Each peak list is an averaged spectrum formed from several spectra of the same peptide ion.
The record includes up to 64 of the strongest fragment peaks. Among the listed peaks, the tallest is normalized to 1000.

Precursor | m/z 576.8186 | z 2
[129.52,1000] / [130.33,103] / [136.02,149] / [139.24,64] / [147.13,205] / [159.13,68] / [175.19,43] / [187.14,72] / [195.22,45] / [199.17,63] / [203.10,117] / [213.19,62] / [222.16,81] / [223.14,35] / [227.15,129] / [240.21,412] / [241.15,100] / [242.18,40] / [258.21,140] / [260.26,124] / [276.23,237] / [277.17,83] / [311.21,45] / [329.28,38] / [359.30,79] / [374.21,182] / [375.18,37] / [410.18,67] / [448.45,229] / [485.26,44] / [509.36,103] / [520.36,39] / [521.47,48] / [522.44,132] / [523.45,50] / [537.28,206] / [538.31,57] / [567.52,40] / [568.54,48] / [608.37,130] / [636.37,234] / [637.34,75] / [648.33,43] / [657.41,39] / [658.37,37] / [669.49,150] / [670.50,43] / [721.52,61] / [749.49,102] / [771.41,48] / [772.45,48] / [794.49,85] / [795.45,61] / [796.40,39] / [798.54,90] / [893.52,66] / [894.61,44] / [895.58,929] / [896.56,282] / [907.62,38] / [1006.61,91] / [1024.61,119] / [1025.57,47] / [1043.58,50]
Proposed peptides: {"KEPEFYVLK": 0.99}
Modifications: none
Molecular formula: C56H85N11O15
Share of listed intensity explained: 45%
Ions assigned:
y7 895.58
b2-H2O 240.21
y7 isotope 896.56
y7++ 448.45
y1 147.13
y5 669.49
Imm-Y 136.02
b2 258.21
y4 522.44
y2 260.26
y8 1024.61
b8 1006.61
y6 798.54
b6 794.49
y3 359.30
b7 893.52
y4 isotope 523.45
y8 isotope 1025.57
b7 isotope 894.61
y5 isotope 670.50

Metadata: Biological source: Zea mays. Fragmentation method: HCD. Fragments were measured at unit resolution, so match them within 0.5 m/z.